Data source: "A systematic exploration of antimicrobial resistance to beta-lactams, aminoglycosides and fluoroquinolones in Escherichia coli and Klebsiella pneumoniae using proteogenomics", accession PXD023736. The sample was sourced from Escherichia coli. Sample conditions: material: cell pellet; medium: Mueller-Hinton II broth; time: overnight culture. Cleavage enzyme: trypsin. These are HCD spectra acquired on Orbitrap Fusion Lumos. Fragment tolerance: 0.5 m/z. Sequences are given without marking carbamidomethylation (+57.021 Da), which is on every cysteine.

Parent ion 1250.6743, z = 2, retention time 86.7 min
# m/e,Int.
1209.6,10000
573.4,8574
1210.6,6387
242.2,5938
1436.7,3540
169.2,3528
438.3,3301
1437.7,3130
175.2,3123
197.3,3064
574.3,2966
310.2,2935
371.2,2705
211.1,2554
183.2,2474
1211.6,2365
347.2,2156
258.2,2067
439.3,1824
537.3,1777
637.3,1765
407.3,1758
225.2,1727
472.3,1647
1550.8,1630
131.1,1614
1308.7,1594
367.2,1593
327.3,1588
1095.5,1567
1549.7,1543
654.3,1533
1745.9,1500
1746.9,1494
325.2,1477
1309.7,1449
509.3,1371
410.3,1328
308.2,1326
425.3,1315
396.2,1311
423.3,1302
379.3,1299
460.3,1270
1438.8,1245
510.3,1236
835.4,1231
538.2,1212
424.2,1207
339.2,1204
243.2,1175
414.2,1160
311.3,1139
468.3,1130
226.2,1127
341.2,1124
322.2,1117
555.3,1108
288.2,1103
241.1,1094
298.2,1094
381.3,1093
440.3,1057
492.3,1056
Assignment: LQESSPLPVLGAVPW[Trp->Kynurenin]SFDLIATR 85%
Modifications: oxidation to kynurenine on W15; Error: -1.3 ppm; Bond coverage: 11 of 22; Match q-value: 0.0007; Organism: Escherichia coli; Neutral mass: 2499.334 Da; Residues whose order the peaks leave open: L1-Q2, S4-L7, P8-V9, G11-A12, P14-D18, A21-T22
Assigned peaks:
y1	175.2
b2-17	225.2
b2	242.2
y2-18	258.2
y3	347.2
b3	371.2
y4	460.3
y5-18	555.3
y5	573.4
y5+i	574.3
y7 or b8-17	835.4
y9-17	1095.5
y10	1209.6
y10+i	1210.6
y11	1308.7
y11+i	1309.7
y13	1436.7
y13+i	1437.7
y14	1549.7
y16	1745.9
y16+i	1746.9